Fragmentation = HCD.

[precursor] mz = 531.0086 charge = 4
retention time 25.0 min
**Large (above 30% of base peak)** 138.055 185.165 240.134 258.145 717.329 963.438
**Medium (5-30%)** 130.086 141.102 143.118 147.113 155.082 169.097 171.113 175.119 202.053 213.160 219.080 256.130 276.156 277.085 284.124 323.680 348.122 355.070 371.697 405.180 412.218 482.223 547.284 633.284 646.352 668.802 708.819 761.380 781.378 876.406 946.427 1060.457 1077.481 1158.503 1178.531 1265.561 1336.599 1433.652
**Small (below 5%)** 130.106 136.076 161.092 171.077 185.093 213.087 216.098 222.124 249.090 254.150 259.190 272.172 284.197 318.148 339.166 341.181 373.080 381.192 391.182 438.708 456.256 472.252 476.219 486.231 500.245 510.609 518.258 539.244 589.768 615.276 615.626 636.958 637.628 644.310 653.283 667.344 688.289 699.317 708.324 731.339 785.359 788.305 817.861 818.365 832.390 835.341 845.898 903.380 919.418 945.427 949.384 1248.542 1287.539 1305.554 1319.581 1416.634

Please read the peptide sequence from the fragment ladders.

The 4+ precursor at m/z 531.0086 corresponds to a neutral mass of 2120.005 Da.

The y series goes from the C-terminus, and its starting value is water plus a proton (19.018):
y1 147.113: +128.095 = K
y2 276.156: +129.043 = E
y3 391.182: +115.026 = D
y4 547.284: +156.102 = R
y5 646.352: +99.068 = V
y6 761.380: +115.028 = D
y7 876.406: +115.026 = D
y8 963.438: +87.032 = S
y9 1077.481: +114.043 = N
y10 1178.531: +101.050 = T
y11 1265.561: +87.030 = S
y12 1336.599: +71.038 = A
y13 1433.652: +97.053 = P
Subtract the last y ion from the whole peptide (MH+): 687.36 = a gap, left open

In the b series, reading runs from the N-terminus and begins at a proton (1.007):
b2 213.160: +212.153 = maybe L/I + V; order not shown
b3 284.197: +71.037 = A

Across the two ladders, b 284.197 to the complement of y 1433.652: 404.17 = a gap, left open

What the steps support is (212.153 Da)A(404.17 Da)PASTNSDDVRDEK; they leave the rest open.

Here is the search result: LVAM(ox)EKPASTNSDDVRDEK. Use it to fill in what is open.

LV weighs 212.152, for the gap of 212.153.
M(ox)EK weighs 404.173, for the gap of 404.17.
Total: 2120.006 Da calculated, 2120.005 Da from the precursor.

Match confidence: high, 99%
Marked peaks: y1-NH3 at 130.086; int PA-CO at 141.102; int VA-CO at 143.118; y1 at 147.113; int PA at 169.097; int VA at 171.113; a2 at 185.165; b2 at 213.160; int TN at 216.098; int AM(ox) at 219.080; int M(ox)E-CO at 249.090; int PAS at 256.130; y2-H2O at 258.145; y2 at 276.156; int M(ox)E at 277.085; b3 at 284.197; int VAM(ox) at 318.148; y5 2+ at 323.680; int AM(ox)E at 348.122; y6 2+ at 381.192; y3 at 391.182; int M(ox)EK at 405.180; y7 2+ at 438.708; b9 2+ at 472.252; int AM(ox)EK at 476.219; y8 2+ at 482.223; int DDVR at 486.231; int VRDE at 500.245; y9 2+ at 539.244; y4 at 547.284; y10 2+ at 589.768; y11 2+ at 633.284; y17 3+ at 636.958; y5 at 646.352; y12 2+ at 668.802; y13-H2O 2+ at 708.324; y13-NH3 2+ at 708.819; y13 2+ at 717.329; y6 at 761.380; y14 2+ at 781.378; y15 2+ at 845.898; y7 at 876.406; y16 2+ at 919.418; y8-H2O at 945.427; y8 at 963.438; y9-NH3 at 1060.457; y9 at 1077.481; y10 at 1178.531; y11-NH3 at 1248.542; y11 at 1265.561; y12-NH3 at 1319.581; y12 at 1336.599; y13-NH3 at 1416.634; y13 at 1433.652